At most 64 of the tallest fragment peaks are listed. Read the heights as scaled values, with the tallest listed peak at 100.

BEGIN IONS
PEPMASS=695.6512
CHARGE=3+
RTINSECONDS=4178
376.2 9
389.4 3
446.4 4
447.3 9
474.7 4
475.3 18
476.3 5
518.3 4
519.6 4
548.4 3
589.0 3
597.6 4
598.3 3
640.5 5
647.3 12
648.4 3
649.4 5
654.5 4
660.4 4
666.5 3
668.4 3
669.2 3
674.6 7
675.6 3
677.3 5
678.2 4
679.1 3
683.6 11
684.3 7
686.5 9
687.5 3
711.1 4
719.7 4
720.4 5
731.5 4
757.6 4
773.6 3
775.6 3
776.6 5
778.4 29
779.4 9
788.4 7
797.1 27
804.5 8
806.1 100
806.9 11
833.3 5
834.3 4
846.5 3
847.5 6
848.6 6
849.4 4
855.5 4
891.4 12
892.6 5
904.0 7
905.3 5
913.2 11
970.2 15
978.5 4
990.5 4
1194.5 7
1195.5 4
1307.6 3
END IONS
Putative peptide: FIDVPTDSDGM[Oxidation]IMEELEK - 99%
Modifications: oxidation on M11 | Molecular formula: C89H141N19O34S2 | Precursor mass error: -0.6 ppm | Share of listed intensity explained: 61% | Backbone bonds with an ion: 10 of 17 | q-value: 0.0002 | Protein match: Aminotransferase (CD630_36640, Q181R8) | Species: Clostridioides difficile
Peak annotations: 376.2 b3, 447.3 a4, 475.3 b4, 476.3 b4 isotope, 518.3 y4, 548.4 y9^2+, 647.3 y5, 648.4 y5 isotope, 649.4 y11^2+, 778.4 y6, 779.4 y6 isotope, 788.4 b7, 797.1 y14-18^2+, 806.1 y14^2+, 855.5 y15^2+, 891.4 y7, 892.6 y7 isotope, 913.2 y16^2+, 970.2 b17^2+, 990.5 b9, 1194.5 b11, 1195.5 b11 isotope, 1307.6 b12

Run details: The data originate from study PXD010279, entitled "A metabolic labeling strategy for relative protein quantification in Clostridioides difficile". The sample is from Clostridioides difficile 630. Enzyme used for proteolysis: trypsin. Instrument: LTQ Orbitrap Velos (fragmentation by CID). Fragment m/z values are accurate only to about 0.5.